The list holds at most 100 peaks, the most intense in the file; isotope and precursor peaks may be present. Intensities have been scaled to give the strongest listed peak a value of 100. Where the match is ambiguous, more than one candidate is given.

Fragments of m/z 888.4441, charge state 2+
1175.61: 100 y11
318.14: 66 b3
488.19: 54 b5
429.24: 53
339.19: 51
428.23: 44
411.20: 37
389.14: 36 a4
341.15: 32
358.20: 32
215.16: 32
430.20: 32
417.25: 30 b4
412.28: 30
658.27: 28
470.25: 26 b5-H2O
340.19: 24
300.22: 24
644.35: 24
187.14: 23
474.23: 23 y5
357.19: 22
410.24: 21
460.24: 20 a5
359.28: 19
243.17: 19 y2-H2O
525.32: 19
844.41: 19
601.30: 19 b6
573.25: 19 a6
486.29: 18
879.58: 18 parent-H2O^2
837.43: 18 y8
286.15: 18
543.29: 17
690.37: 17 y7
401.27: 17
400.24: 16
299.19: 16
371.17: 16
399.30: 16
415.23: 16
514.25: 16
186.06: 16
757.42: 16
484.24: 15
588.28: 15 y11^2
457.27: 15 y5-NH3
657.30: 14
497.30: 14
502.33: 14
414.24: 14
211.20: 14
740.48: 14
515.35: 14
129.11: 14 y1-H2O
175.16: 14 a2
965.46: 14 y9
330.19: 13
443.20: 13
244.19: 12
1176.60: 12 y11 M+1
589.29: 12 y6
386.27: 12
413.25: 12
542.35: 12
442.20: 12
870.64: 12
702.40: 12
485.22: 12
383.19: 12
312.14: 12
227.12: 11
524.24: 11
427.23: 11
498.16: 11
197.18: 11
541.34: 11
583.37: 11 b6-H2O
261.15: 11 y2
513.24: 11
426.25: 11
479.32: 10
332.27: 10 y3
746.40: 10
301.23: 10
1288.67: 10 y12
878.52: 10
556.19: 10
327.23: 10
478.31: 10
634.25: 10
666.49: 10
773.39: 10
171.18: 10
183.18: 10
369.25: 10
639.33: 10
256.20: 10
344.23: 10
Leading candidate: SDDVALPLQFTDAAANK, very high
Chemical formula: C77H122N20O28
Theoretical neutral mass: 1774.8737 Da
Cleavages seen: 11 of 16
Neutral mass: 1774.874 Da

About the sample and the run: Material from Salmonella phage SPN3US was analysed. Sample details: material: cells; medium: M9CA medium with glucose. The peptides result from digestion with trypsin. MS/MS acquired on Orbitrap Fusion Lumos. Low-resolution MS/MS; allow 0.5 m/z on fragment masses.